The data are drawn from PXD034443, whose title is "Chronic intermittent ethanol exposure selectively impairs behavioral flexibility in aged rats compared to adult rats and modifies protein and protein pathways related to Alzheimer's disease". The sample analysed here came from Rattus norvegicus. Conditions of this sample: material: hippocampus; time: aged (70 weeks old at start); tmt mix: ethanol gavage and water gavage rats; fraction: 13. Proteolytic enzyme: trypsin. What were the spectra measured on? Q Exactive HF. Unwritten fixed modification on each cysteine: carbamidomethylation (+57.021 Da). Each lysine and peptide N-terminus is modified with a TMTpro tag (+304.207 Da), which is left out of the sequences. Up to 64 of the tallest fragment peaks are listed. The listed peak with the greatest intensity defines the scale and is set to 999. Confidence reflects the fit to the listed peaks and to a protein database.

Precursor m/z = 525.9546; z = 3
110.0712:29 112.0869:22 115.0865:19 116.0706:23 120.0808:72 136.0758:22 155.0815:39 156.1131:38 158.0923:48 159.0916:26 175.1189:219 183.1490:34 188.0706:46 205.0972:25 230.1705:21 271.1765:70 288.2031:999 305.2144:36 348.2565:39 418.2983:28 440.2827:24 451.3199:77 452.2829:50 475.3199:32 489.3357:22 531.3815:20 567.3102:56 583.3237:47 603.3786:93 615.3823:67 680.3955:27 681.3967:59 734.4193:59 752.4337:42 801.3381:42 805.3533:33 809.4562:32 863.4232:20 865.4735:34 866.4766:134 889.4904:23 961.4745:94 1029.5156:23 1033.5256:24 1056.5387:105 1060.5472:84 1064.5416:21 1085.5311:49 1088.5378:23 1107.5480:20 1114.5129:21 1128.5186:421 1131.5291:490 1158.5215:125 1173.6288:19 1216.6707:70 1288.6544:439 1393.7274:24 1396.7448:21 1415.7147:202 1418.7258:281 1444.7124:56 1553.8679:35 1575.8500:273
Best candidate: FMLQDVIDLR with a sodium ion in place of a proton (+21.982 Da); the site is not settled (0.45); or FMLQDVLDLR with a sodium ion in place of a proton (+21.982 Da); the site is not settled (0.45)
Leucine and isoleucine cannot be told apart here.
Peaks accounted for for the leading candidate:
m/z 288.20: y2
m/z 1288.65: b8
m/z 1575.85: precursor
m/z 175.12: y1
m/z 961.47: b5
m/z 1060.55: b6
m/z 120.08: immonium F
m/z 271.18: y2-NH3
m/z 615.38: y5
m/z 452.28: b1
m/z 158.09: y1-NH3
m/z 583.32: b2
m/z 305.21: cleaved tag
m/z 112.09: immonium R-NH3
m/z 863.42: y7-NH3
m/z 1107.55: y9-NH3
m/z 1173.63: b7